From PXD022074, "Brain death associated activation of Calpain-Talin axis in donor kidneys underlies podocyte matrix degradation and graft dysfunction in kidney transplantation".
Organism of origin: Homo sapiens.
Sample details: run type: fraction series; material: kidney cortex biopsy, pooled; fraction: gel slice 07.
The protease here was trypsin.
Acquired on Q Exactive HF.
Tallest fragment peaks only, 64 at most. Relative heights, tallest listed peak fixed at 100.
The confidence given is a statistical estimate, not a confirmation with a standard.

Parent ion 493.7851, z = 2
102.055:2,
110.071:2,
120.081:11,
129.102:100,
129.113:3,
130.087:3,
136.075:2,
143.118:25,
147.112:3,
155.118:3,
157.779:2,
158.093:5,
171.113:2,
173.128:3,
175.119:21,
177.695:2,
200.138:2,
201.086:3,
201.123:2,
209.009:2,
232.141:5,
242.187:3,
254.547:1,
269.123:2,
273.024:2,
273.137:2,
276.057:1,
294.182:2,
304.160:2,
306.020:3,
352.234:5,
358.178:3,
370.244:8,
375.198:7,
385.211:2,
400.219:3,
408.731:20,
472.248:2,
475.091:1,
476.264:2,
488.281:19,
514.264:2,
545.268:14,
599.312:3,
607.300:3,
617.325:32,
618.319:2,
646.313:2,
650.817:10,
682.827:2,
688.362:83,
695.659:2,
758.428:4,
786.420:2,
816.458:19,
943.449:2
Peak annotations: 175.12 is y1 +R | 304.16 is y2 +E | 375.20 is y3 +A | 488.28 is y4 +L | 617.33 is y5 +E | 688.36 is y6 +A | 816.46 is y7 +K | 408.73 is y7^2 | 171.11 is b2 +GL | 370.24 is b4 +KA | 158.09 is y1-17 | 599.31 is y5-18 | 400.22 is y7-17^2 | 352.23 is b4-18 | 143.12 is a2 | 200.14 is int. KA | 201.09 is int. AE | 242.19 is int. LK | 102.06 is imm E | 129.11 is imm R
Proposed peptide: GLKAELAER
Probability correct: 99%
Chemical formula: C42H75N13O14; Intensity explained: 56%; Cleavages seen: 7 of 8; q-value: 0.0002; Protein: Heterogeneous nuclear ribonucleoprotein U-like protein 1 (HNRNPUL1, Q9BUJ2); Residues: 24-32; Species: Homo sapiens; Residues whose order the peaks leave open: G1-L2